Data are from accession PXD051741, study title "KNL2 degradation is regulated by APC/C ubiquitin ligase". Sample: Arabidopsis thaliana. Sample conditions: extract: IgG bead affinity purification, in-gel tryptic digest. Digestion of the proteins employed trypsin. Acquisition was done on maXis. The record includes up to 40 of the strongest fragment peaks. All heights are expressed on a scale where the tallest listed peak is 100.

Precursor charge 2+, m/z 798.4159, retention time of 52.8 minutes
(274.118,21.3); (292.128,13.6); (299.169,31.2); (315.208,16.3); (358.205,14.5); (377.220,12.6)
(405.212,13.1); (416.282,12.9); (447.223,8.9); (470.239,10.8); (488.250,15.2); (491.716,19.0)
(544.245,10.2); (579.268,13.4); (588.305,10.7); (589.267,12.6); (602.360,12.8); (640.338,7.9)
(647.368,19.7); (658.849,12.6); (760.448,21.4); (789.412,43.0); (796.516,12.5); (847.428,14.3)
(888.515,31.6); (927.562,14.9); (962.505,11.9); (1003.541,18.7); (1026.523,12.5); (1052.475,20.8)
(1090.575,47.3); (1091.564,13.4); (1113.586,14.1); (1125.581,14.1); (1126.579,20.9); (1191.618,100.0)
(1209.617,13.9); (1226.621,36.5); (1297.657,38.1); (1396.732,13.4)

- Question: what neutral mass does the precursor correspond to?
  Result 1594.817 Da; calc: (m/z − 1.00728) × 2.

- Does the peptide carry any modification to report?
  Yes; carbamidomethylation on C8.

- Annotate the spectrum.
  y4 = 416.282, y5 = 602.360, y8 = 962.505, y9 = 1125.581, y10 = 1226.621, y11 = 1297.657, y12 = 1396.732, b3 = 299.169, y10-17 = 1209.617, y11-18^2 = 640.338, prec-18^2 = 789.412

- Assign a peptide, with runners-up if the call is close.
  QAVATYSC[Carbamidomethyl]IWGIVK (prob. 0.99)

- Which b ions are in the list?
  b3.

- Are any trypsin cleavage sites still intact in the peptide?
  Zero missed sites.

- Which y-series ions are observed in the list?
  y4, y5, y8, y9, y10, y11 and y12.

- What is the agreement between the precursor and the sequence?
  The calculated m/z equals 798.4162; accordingly, the error equals -0.3 ppm.